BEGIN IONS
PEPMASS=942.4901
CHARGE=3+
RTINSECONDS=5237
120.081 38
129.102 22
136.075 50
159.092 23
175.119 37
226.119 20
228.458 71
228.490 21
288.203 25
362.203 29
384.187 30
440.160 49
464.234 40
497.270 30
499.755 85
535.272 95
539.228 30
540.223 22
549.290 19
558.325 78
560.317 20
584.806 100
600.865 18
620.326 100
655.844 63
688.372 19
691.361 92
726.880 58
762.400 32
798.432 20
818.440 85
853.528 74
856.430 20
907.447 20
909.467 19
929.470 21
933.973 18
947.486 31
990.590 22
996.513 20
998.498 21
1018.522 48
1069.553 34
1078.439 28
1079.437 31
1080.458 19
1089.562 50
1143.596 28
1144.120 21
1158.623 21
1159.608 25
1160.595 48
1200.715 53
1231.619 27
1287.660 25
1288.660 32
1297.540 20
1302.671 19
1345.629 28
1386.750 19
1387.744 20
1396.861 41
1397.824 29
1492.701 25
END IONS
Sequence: AGSREAAAAAAAAVAAAAAAAAAAEPYPVSGAK
Certainty: almost certain
Chemical formula: C121H197N37O41 | Calculated mass: 2824.4468 Da | Precursor mass error: +0.6 ppm | Matched intensity: 51% | Observed mass: 2824.448 Da | Residues whose order the peaks leave open: A1-A10, P26-Y27, P28-V29, S30-K33
Annotation:
| m/z | ion |
|---|---|
| 362.203 | y4 |
| 558.325 | y6 |
| 818.440 | y8 |
| 947.486 | y9 |
| 1018.522 | y10 |
| 1089.562 | y11 |
| 1160.595 | y12 |
| 1231.619 | y13 |
| 1302.671 | y14 |
| 856.430 | b10 |
| 464.234 | b11++ |
| 998.498 | b12 |
| 499.755 | b12++ |
| 535.272 | b13++ |
| 584.806 | b14++ |
| 620.326 | b15++ |
| 655.844 | b16++ |
| 691.361 | b17++ |
| 726.880 | b18++ |
| 762.400 | b19++ |
| 129.102 | y1-H2O |
| 929.470 | y9-H2O |
| 136.075 | imm Y |

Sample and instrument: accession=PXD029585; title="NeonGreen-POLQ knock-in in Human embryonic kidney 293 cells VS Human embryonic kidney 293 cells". The sample was sourced from Homo sapiens. Sample details: strain: HEK-293T; material: nuclear extract; extract: mNeonGreen-Trap immunoprecipitation. The peptides come from proteins digested with trypsin. Spectra from Orbitrap Exploris 480, fragmentation method HCD.